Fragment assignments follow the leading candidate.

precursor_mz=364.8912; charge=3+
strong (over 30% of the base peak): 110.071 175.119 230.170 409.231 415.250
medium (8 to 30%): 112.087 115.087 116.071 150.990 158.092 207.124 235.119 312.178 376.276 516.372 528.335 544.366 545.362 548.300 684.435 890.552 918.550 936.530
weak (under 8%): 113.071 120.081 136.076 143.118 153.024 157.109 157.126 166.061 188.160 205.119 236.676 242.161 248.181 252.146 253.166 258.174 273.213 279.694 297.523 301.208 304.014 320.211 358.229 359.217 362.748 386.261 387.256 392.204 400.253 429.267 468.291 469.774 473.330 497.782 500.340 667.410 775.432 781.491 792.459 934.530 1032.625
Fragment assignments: H immonium 110.07, R-NH3 immonium 112.09, y(1)-H2O 157.11, y(1)-NH3 158.09, y(1) 175.12, y(3)²⁺ 205.12, int(PH-CO) 207.12, tag ion 230.17, int(PH) 235.12, a(1) 273.21, b(1) 301.21, y(2) 312.18, p-NH3³⁺ 359.22, a(2) 387.26, y(3)-NH3 392.20, y(3) 409.23, b(2) 415.25, a(3) 500.34, b(3) 528.34, y(4)-NH3 548.30, b(4)-NH3 667.41, b(4) 684.44, y(6)-NH3 775.43, b(5) 781.49, y(6) 792.46, a(6) 890.55, b(6) 918.55
Matches:
1. (+229.16)-ANLRPHR 0.50
2. (+229.16)-ANIRPHR 0.50
These differ only by I and L, which have the same mass.
Precursor neutral mass: 1091.652 Da

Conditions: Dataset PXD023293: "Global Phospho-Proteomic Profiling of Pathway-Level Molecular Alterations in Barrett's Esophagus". The material is from Homo sapiens. Sample details: material: esophageal biopsy; multiplexed: Barrett's esophagus, paired adjacent normal and non-Barrett's control biopsies. Digestion protease: trypsin. Spectrometer: Q Exactive HF-X. The peak lists were processed by MaxQuant, which moves fragments of known charge to their 1+ m/z.